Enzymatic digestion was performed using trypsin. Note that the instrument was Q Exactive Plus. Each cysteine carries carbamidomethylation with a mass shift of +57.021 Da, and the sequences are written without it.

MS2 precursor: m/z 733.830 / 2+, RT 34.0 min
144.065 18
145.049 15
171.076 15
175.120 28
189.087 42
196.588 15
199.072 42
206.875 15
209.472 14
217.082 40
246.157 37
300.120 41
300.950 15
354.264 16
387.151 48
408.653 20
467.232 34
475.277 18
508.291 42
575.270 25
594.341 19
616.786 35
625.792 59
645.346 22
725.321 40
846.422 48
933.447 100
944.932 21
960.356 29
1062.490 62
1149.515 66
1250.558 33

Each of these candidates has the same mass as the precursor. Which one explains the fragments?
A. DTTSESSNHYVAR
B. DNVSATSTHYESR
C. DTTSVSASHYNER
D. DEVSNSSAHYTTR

Choice A (DTTSESSNHYVAR). b and y ions that find a matching peak: 13 for A, 1 for B, 7 for C and 1 for D.

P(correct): 99%
Fragment matches: 933.45 is y8+, 1149.52 is y10+, 1062.49 is y9+, 625.79 is y11++, 387.15 is b4-H2O+, 846.42 is y7+, 189.09 is a2+, 508.29 is y4+, 199.07 is b2-H2O+, 300.12 is b3-H2O+, 725.32 is precursor-NH3++, 217.08 is b2+, 246.16 is y2+, 616.79 is y11-H2O++, 467.23 is y8++, 1250.56 is y11+, 175.12 is y1+, 575.27 is y10++, 645.35 is y5+